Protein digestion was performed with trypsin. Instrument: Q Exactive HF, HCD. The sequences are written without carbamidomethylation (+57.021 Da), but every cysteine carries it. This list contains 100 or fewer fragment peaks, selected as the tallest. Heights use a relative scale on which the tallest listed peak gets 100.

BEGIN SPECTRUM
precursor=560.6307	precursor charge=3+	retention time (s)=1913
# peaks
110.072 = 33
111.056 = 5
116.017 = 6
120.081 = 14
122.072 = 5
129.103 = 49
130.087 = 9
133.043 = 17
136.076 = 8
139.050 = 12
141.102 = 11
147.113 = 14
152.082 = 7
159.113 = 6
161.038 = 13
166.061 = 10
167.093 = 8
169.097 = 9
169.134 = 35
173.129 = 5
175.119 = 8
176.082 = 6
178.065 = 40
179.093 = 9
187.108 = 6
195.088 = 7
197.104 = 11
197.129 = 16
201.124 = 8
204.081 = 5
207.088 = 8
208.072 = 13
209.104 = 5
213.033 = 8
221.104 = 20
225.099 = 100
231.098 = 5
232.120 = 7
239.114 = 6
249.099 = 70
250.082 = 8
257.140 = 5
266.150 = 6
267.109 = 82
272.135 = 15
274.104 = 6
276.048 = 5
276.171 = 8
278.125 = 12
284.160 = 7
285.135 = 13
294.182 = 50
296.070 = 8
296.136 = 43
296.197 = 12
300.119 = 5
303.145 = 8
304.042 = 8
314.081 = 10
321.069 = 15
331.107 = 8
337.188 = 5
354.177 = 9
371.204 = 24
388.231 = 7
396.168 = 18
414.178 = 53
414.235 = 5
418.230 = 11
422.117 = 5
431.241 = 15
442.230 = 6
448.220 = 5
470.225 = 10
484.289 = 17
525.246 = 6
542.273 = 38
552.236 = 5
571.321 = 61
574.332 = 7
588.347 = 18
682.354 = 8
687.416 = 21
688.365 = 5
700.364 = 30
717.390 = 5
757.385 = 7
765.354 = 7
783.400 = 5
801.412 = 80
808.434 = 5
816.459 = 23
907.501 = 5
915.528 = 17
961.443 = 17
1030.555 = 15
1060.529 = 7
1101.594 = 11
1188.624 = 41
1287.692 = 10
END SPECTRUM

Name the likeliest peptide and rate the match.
{"SHAPVSADVELRPSSK": "firm"}

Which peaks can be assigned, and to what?
ion	m/z
H immonium	110.072
y1-H2O	129.103
y1-NH3	130.087
y1	147.113
a2	197.104
b2-H2O	207.088
b2	225.099
internal-PVS-H2O	266.150
internal-SAD	274.104
b3-H2O	278.125
internal-PVS	284.160
b3	296.136
y4	418.230
internal-PVSAD	470.225
y5	574.332
y6	687.416
b8	765.354
y7	816.459
y8	915.528
y9	1030.555
y10	1101.594
y11	1188.624
y12	1287.692

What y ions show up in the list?
y1, y4, y5, y6, y7, y8, y9, y10, y11 and y12.